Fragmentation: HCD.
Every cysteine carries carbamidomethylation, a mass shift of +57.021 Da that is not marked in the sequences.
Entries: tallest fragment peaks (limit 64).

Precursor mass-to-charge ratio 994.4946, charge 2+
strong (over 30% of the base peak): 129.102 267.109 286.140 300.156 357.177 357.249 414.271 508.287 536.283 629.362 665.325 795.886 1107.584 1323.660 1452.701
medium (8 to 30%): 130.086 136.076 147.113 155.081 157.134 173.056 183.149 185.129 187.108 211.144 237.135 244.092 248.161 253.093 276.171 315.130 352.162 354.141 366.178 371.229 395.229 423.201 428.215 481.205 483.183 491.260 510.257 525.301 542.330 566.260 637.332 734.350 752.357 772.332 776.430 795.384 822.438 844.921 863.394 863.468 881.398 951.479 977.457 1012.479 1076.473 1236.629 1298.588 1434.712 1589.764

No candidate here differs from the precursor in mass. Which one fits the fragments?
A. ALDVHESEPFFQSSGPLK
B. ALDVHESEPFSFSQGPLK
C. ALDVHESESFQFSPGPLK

Answer: B
The counts of b and y ions that match are 17 for A, 20 for B and 16 for C.

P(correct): 0.99
Peak labels: 147.113 is y1, 357.249 is y3, 414.271 is y4, 542.330 is y5, 629.362 is y6, 776.430 is y7, 863.468 is y8, 1107.584 is y10, 1236.629 is y11, 1323.660 is y12, 1452.701 is y13, 1589.764 is y14, 795.384 is y14++, 844.921 is y15++, 185.129 is b2, 300.156 is b3, 536.283 is b5, 665.325 is b6, 752.357 is b7, 881.398 is b8, 129.102 is y1-H2O, 130.086 is y1-NH3, 525.301 is y5-NH3, 734.350 is b7-H2O, 863.394 is b8-H2O, 157.134 is a2, 508.287 is a5, 637.332 is a6, 155.081 is int(GP), 183.149 is int(PL-CO), 211.144 is int(PL), 237.135 is int(VH), 267.109 is int(HE), 352.162 is int(DVH), 354.141 is int(HES), 366.178 is int(VHE), 481.205 is int(DVHE), 483.183 is int(HESE), 566.260 is int(PFSFS), 795.886 is y14++ isotope